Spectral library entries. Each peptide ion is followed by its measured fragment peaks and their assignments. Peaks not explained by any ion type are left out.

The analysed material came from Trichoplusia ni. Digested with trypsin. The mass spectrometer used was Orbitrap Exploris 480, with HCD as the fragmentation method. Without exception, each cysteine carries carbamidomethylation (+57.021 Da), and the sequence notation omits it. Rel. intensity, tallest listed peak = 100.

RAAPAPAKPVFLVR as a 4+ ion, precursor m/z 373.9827
120.082/10 <F immonium>|141.103/12 <AP-CO internal>|169.098/8 <AP internal>|169.134/4 <PV-CO internal>|175.120/8 <y1>|197.130/3 <PV internal>|198.622/8 <b4^2>|200.140/9 <AK internal>|
228.147/4 <b2>|257.162/1 <y2-NH3>|271.189/14 <a3>|274.189/6 <y2>|297.193/5 <PAK internal>|299.184/100 <b3>|325.225/2 <KPV internal>|342.888/4 <y9^3>|
344.198/3 <PVF internal>|365.736/5 <y6^2>|387.274/8 <y3>|429.784/5 <y7^2>|439.280/11 <a5>|457.283/2 <PVFL internal>|465.302/1 <y8^2>|467.275/8 <b5>|
493.315/1 <PAKPV internal>|513.829/8 <y9^2>|534.343/11 <y4>|633.413/3 <y5>|635.366/1 <b7>|713.440/2 <y6-NH3>|730.466/66 <y6>|763.463/1 <b8>|
858.561/7 <y7>|929.599/6 <y8>
Confidence in the match: 0.99

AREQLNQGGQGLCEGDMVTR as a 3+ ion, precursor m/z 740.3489
243.112/18 <NQ internal>|276.169/15 <y2>|475.201/14 <y8-H2O^2>|506.280/36 <y4>|570.285/45 <b11^2>|570.338/16 <a5>|598.338/28 <b5>|678.330/59 <y6>|
712.380/23 <b6>|807.374/39 <y7>|840.435/14 <b7>|954.482/22 <b9>|967.404/100 <y8>|1137.514/51 <y10>|1139.570/28 <b11>
Confidence in the match: 0.99

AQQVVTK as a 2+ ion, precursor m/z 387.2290
129.103/60 <y1-H2O>|130.087/23 <y1-NH3>|147.114/53 <y1>|172.109/10 <a2>|173.130/24 <VT-CO internal>|183.078/67 <b2-NH3>|183.114/8 <VT-H2O internal>|200.104/65 <b2>|
200.141/16 <QV-CO internal>|201.125/11 <VT internal>|228.136/31 <QV internal>|230.151/22 <y2-H2O>|248.162/100 <y2>|257.126/6 <QQ internal>|327.205/14 <QVV internal>|328.165/14 <b3>|
342.707/38 <y6-H2O^2>|347.231/63 <y3>|427.232/6 <b4>|446.300/38 <y4>|556.351/28 <y5-H2O>|557.333/46 <y5-NH3>|574.359/62 <y5>|685.393/62 <y6-NH3>|
702.417/5 <y6>
Confidence in the match: 0.99